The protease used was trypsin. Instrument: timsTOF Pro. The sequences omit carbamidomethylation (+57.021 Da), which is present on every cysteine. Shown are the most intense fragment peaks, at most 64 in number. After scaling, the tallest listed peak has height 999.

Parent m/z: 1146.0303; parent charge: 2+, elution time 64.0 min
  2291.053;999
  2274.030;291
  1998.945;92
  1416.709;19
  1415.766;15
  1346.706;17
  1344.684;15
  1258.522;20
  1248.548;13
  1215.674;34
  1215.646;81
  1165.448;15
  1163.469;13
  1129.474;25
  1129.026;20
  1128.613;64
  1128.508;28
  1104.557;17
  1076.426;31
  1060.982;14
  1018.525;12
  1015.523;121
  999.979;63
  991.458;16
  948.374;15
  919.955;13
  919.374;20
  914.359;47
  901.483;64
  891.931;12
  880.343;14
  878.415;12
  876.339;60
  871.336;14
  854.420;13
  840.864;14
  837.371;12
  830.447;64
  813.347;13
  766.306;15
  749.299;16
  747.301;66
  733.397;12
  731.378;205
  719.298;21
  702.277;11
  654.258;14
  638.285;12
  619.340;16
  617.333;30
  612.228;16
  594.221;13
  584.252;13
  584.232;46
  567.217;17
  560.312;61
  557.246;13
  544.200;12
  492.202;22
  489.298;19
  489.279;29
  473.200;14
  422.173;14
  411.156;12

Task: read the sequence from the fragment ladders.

From precursor m/z 1146.0303 and charge 2+, the neutral mass comes to 2290.046 Da.

y ladder (C-terminus first), start = water + proton (19.018):
y 489.279: +470.261 = unidentified residues
y 560.312: +71.033 = A
y 617.333: +57.021 = G
y 731.378: +114.045 = N
y 830.447: +99.069 = V
y 901.483: +71.036 = A
y 1015.523: +114.040 = N
y 1128.613: +113.090 = L/I
y 1215.646: +87.033 = S
y 1344.684: +129.038 = E
y 1998.945: +654.261 = unidentified residues
MH+ minus the last y ion: 292.11 = a gap (could be E + Y, in either order)

Starting from a proton (1.007), the b series reads from the N-terminus:
b 584.232: +583.225 = unidentified residues
b 747.301: +163.069 = Y
b 876.339: +129.038 = E
b 1076.426: +200.087 = a gap (could be A + E, in either order)
b 1163.469: +87.043 = S

Joining the ladders at b 584.232 and y 1998.945: 291.12 = a gap (could be Q + Y, in either order)
Joining the ladders at b 876.339 and y 1344.684: 71.04 = A

These steps get as far as <gap 292.11><gap 291.12>YEAESLNAVNGA<gap 470.261>, leaving the gaps open. Each L may be isoleucine.

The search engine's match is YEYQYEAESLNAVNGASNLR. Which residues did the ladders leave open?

- YE: calculated 292.106, observed 292.11
- YQ: calculated 291.122, observed 291.12
- SNLR: calculated 470.260, observed 470.261
Peptide mass: 2290.050 Da (calculated).

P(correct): 99%
Assignments: y4 489.28, y5 560.31, y6 617.33, y7 731.38, y8 830.45, y9 901.48, y10 1015.52, y11 1128.61, y12 1215.65, y13 1344.68, y16^2+ 854.42, y18 1998.95, y18^2+ 999.98, b4 584.23, b5 747.30, b6 876.34, b8 1076.43, b9 1163.47, y18-17^2+ 991.46, b4-17 567.22, b10-18 1258.52, a5 719.30, precursor 2291.05